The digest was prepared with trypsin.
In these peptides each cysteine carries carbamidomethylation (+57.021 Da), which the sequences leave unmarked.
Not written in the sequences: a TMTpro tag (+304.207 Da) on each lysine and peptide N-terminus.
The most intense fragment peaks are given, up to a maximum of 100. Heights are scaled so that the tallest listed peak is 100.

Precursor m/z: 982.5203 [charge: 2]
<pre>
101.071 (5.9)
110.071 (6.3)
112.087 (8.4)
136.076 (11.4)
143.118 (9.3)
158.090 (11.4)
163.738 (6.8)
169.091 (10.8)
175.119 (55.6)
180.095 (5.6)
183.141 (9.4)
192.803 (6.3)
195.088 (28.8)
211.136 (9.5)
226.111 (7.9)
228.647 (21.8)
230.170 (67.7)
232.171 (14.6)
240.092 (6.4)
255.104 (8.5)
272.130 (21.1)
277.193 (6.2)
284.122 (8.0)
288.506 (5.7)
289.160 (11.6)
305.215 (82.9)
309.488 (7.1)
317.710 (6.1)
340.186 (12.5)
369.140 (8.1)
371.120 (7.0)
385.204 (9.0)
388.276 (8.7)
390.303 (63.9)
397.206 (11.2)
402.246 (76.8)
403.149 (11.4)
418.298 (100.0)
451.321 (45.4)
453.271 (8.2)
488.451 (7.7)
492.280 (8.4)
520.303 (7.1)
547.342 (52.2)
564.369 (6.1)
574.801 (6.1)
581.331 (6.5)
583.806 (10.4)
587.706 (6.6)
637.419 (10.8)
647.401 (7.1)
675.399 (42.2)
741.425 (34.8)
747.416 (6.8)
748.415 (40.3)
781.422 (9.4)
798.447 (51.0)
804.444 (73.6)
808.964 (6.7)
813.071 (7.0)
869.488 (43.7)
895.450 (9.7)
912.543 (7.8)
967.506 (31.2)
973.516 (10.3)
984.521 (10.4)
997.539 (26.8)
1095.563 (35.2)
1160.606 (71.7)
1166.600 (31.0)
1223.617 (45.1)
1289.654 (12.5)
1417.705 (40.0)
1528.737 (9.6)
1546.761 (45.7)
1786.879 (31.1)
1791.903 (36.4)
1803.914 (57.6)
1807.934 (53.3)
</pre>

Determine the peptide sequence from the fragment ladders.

The precursor, m/z 982.5203 with charge state 2+, has neutral mass 1963.026 Da.

y ladder (C-terminus first), start = water + proton (19.018):
y1 175.119: +156.101 = R
y2 289.160: +114.041 = N
y3 402.246: +113.086 = L/I
y? 741.425: +339.179 = a gap, left open
y? 798.447: +57.022 = G
y? 869.488: +71.041 = A
y? 997.539: +128.051 = Q
y? 1160.606: +163.067 = Y
y? 1289.654: +129.048 = E
y? 1417.705: +128.051 = Q
y? 1546.761: +129.056 = E
Spacing between the final y ion and MH+: 417.27 = L/I with the terminal +304.21

b series, N-terminal residue first, counted from a proton (1.007):
b1 418.298: +417.291 = L/I with the terminal +304.21
b2 547.342: +129.044 = E
b3 675.399: +128.057 = Q
b4 804.444: +129.045 = E
b5 967.506: +163.062 = Y
b6 1095.563: +128.057 = Q
b7 1166.600: +71.037 = A
b8 1223.617: +57.017 = G

These steps get as far as LEQEYQAG<339.179>LNR, leaving the gaps open. L is written for L/I.

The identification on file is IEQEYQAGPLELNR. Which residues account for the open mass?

339.179: PLE, 339.179 by calculation
Total: 1963.034 Da calculated, 1963.026 Da from the precursor.

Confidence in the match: confident, 99%
Identified fragments:
101.071: imm(Q)
112.087: imm(R-NH3)
136.076: imm(Y)
158.090: y1-NH3
175.119: y1
289.160: y2
305.215: whole tag
340.186: PLE internal
390.303: a1
397.206: GPLE internal
402.246: y3
418.298: b1
453.271: PLEL internal
547.342: b2
647.401: a3
675.399: b3
741.425: y6
781.422: y7-NH3
798.447: y7
804.444: b4
869.488: y8
967.506: b5
973.516: parent-H2O++
997.539: y9
1095.563: b6
1160.606: y10
1166.600: b7
1223.617: b8
1289.654: y11
1417.705: y12
1528.737: y13-H2O
1546.761: y13